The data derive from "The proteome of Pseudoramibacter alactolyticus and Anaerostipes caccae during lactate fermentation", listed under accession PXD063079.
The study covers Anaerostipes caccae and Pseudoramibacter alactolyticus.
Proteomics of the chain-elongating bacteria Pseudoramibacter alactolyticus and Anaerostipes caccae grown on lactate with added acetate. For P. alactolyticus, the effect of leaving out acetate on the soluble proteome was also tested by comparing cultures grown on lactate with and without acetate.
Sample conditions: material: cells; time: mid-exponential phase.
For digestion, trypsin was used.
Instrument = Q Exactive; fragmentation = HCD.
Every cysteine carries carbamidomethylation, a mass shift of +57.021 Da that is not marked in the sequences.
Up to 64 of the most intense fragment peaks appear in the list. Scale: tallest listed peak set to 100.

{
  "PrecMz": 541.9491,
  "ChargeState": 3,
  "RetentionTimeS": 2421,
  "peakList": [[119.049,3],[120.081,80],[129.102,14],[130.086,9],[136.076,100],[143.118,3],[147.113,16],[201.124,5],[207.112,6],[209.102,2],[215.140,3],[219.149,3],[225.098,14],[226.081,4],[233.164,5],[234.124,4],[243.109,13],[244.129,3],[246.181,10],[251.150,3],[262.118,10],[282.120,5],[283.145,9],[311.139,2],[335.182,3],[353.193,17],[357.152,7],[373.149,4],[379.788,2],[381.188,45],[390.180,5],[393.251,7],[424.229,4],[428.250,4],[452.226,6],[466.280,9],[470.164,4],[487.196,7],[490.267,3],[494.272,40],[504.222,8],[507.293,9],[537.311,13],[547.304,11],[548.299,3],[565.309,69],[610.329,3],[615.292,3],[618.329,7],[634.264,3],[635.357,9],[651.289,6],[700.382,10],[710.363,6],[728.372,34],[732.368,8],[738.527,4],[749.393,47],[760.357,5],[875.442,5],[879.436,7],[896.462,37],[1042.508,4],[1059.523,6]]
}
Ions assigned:
* 136.076 = immonium Y
* 120.081 = immonium F
* 565.309 = b6
* 749.393 = y6
* 381.188 = b4
* 494.272 = b5
* 896.462 = y7
* 728.372 = b7
* 353.193 = a4
* 147.113 = y1
* 225.098 = b2
* 129.102 = y1-H2O
* 243.109 = internal-NQ
* 537.311 = a6
* 547.304 = b6-H2O
* 700.382 = a7
* 262.118 = internal-FN
* 246.181 = y2
* 507.293 = y4
* 466.280 = a5
* 130.086 = y1-NH3
* 283.145 = internal-YF-CO
* 635.357 = y5
* 732.368 = y6-NH3
* 504.222 = internal-FNQN
* 618.329 = y5-NH3
* 357.152 = internal-NQN
* 393.251 = y3
* 879.436 = y7-NH3
* 1059.523 = y8
* 710.363 = b7-H2O
* 390.180 = internal-FNQ
* 282.120 = b3
* 875.442 = b8
* 234.124 = internal-FN-CO
* 1042.508 = y8-NH3
* 244.129 = internal-SGV
* 490.267 = y4-NH3
* 311.139 = internal-YF
Rank 1: HSGVIAYFNQNFVK (99%)
Share of listed intensity explained: 88%; Taxon: Anaerostipes caccae; Neutral mass: 1622.825 Da; Order taken from the database: H1-S2